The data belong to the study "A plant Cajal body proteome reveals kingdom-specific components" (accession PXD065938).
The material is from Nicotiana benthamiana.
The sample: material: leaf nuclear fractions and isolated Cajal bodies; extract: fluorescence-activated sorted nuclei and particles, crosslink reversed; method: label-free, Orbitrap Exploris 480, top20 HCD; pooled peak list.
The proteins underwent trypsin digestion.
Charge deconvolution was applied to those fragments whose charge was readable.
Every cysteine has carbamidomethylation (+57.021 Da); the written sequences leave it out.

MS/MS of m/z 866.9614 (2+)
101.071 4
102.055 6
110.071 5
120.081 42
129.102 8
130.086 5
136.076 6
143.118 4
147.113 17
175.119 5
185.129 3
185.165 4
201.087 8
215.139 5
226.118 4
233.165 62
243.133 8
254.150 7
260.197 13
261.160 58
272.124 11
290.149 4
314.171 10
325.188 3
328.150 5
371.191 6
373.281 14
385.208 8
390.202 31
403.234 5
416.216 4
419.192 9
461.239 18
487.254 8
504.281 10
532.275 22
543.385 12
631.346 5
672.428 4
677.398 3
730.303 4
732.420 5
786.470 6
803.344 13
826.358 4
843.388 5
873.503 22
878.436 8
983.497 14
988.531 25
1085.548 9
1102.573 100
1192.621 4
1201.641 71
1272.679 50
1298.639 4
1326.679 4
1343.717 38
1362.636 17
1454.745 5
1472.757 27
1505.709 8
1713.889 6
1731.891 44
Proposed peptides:
  FLEAAVNDSNEGLIIK [99%]
Mods: none | Chemical formula: C77H125N19O26 | Calculated monoisotopic mass: 1731.9043 Da | Precursor mass error: +2.3 ppm | Intensity explained: 78% | Bond coverage: 13 of 15 | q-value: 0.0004 | Residues whose order the peaks leave open: F1-L2, G12-L13
Interpreted peaks: [(102.055, "imm(E)"), (120.081, "imm(F)"), (129.102, "y1-H2O"), (130.086, "y1-NH3"), (147.113, "y1"), (201.087, "internal EA"), (215.139, "internal LE-CO"), (233.165, "a2"), (243.133, "internal LE"), (260.197, "y2"), (261.160, "b2"), (272.124, "internal EAA"), (314.171, "internal LEA"), (371.191, "internal EAAV"), (373.281, "y3"), (385.208, "internal LEAA"), (390.202, "b3"), (461.239, "b4"), (504.281, "a5"), (532.275, "b5"), (543.385, "y5"), (631.346, "b6"), (672.428, "y6"), (786.470, "y7"), (843.388, "b8-NH3"), (873.503, "y8"), (988.531, "y9"), (1085.548, "y10-NH3"), (1102.573, "y10"), (1201.641, "y11"), (1272.679, "y12"), (1326.679, "y13-NH3"), (1343.717, "y13"), (1454.745, "y14-H2O"), (1472.757, "y14")]